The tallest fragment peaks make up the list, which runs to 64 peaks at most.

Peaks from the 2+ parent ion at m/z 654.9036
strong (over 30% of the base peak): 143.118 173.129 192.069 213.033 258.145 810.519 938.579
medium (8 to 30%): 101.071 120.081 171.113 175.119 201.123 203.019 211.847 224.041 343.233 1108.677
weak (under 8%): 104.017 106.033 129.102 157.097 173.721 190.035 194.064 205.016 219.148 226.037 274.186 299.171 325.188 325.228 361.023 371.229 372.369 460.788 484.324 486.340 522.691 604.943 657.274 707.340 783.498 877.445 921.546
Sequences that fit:
* SLGIQPNIIVVR, probability 0.99
Modifications: none | Calculated mass: 1307.7925 Da | Matched intensity: 63% | Measured neutral mass: 1307.793 Da
Annotated peaks: y7 at 810.519 | b3 at 258.145 | y8 at 938.579 | a2 at 173.129 | LG-28 internal at 143.118 | b2 at 201.123 | y10 at 1108.677 | y1 at 175.119 | a4 at 343.233 | imm. Q at 101.071 | LG internal at 171.113 | y8-17 at 921.546 | PNI internal at 325.188 | y4 at 486.340 | y2 at 274.186 | GIQ internal at 299.171 | b4 at 371.229

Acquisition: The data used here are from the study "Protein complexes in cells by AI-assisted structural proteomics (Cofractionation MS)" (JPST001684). The sample is from Bacillus subtilis subsp. subtilis str. 168. The sample was digested using trypsin. MS/MS acquired on Q Exactive.